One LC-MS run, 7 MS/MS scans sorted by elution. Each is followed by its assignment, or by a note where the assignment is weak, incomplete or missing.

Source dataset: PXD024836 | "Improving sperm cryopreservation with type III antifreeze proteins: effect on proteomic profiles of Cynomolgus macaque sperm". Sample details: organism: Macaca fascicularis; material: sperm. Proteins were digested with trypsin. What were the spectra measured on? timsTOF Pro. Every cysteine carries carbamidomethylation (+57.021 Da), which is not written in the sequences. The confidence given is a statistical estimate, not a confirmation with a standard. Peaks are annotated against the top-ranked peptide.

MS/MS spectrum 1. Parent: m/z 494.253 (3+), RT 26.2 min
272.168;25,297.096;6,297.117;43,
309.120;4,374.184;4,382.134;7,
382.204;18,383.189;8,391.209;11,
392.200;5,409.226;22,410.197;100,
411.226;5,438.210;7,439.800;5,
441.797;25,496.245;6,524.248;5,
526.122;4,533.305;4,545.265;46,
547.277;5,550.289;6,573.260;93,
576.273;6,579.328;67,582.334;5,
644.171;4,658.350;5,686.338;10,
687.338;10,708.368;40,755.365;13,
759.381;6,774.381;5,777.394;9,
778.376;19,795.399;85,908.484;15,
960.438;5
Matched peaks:
ion	m/z
b4	410.197
b5	573.260
y7	795.399
y5	579.328
a5	545.265
b3	297.117
y6	708.368
y2	272.168
y3	409.226
y7-17	778.376
a4	382.204
y8	908.484
b7-18	755.365
b6	686.338
y7-18	777.394
a6	658.350
y3-17	392.200
Suggested sequence: QAD[Dehydrated]LYISEGLHPR (highly likely, 85%)
Modified residues: dehydration on D3; Neutral mass: 1479.737 Da

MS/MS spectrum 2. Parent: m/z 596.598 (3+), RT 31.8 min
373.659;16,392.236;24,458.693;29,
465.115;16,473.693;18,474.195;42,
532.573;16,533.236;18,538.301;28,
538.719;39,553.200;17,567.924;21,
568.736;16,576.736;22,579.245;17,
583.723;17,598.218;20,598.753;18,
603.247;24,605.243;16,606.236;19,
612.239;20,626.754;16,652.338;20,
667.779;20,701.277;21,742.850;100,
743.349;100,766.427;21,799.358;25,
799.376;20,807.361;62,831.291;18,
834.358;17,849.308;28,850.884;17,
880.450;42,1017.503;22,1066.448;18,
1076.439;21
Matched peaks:
ion	m/z
y13^2+ isotope	743.349
y13^2+	742.850
y14^2+	807.361
y7	880.450
y4	538.301
y8	1017.503
y5	652.338
y15^2+	850.884
b11^2+	568.736
Suggested sequence: SSEGGSHEHDINFLMK (highly likely, 90%)
Modified residues: none; Neutral mass: 1786.772 Da

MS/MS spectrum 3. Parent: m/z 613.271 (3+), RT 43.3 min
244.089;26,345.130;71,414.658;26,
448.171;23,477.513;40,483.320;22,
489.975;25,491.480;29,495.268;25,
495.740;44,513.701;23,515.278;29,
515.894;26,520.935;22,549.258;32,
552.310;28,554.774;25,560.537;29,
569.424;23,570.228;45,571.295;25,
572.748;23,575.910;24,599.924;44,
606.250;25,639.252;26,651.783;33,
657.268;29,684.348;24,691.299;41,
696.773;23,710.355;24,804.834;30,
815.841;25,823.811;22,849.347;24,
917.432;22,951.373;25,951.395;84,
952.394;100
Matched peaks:
ion	m/z
y9 isotope	952.394
y9	951.395
y5	549.258
Suggested sequence: ITENIGCVMT[Dehydrated]GMTADSR (less likely, 25%)
Neutral mass: 1836.791 Da

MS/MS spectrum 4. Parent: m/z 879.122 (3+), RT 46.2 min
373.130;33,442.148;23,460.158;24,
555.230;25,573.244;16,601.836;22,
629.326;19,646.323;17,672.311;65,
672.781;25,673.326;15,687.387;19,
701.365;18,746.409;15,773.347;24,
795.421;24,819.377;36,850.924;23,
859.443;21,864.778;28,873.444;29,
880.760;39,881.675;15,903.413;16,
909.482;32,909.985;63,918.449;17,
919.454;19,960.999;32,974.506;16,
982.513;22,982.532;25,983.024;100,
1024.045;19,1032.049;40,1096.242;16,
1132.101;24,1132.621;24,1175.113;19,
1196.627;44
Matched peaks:
ion	m/z
b6	672.311
y20^2+	1196.627
y17^2+	1032.049
b7	819.377
b3	373.130
p-17^3+	873.444
b5-18	555.230
y13^2+	795.421
y19^2+	1132.101
b4	460.158
b4-18	442.148
y16^2+	982.513
y10^2+	601.836
y14^2+	859.443
y11^2+	687.387
b8 isotope	919.454
b8	918.449
b5	573.244
Suggested sequence: NEESLVFVQTDK[Carbamyl]PIYKPEQTVK (less likely, 35%)
Neutral mass: 2634.344 Da

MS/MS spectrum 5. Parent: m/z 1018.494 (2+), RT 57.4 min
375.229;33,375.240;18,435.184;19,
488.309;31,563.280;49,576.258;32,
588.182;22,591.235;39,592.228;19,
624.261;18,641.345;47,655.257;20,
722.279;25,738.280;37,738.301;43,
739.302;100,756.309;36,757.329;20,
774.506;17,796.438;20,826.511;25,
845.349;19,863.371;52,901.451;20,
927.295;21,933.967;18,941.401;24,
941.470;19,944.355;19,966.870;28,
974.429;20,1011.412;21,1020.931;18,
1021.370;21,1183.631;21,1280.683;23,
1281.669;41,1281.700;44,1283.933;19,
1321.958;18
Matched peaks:
ion	m/z
b7-18	738.301
b6-18	591.235
b7	756.309
y4	488.309
y7	826.511
y11	1280.683
y10	1183.631
b4	435.184
y3	375.240
Suggested sequence: ATDFSSFPENNPIQITVR (highly likely, 90%)
Modified residues: none; Neutral mass: 2034.973 Da

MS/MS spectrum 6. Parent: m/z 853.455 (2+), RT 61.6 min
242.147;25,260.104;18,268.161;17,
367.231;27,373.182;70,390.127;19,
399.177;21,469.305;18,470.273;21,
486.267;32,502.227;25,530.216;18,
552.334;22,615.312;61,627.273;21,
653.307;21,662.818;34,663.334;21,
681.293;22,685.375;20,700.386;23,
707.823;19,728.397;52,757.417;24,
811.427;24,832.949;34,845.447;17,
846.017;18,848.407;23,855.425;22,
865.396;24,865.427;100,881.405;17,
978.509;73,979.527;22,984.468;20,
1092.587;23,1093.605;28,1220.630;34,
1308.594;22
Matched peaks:
ion	m/z
y7	865.427
y8	978.509
b3	373.182
b5	615.312
b6	728.397
y10	1220.630
b4	486.267
y7-17	848.407
y5	663.334
b2	260.104
Suggested sequence: MQLLEIITTEK[Carbamyl]TSR (about even, 40%)
Neutral mass: 1704.895 Da

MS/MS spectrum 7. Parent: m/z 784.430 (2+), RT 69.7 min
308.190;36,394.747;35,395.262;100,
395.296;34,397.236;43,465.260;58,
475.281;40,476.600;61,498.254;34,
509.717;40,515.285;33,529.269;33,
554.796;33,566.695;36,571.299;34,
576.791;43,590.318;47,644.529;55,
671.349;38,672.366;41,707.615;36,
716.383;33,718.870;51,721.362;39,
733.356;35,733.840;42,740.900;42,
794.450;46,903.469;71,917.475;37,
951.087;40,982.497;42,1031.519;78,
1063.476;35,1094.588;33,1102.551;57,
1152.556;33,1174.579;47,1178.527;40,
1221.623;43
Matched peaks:
ion	m/z
b4	395.262
y9	1031.519
y8	903.469
y10	1102.551
y5	590.318
b8	794.450
y4	475.281
Suggested sequence: PALLAAQEALDTLNK (more likely than not, 75%)
Neutral mass: 1566.845 Da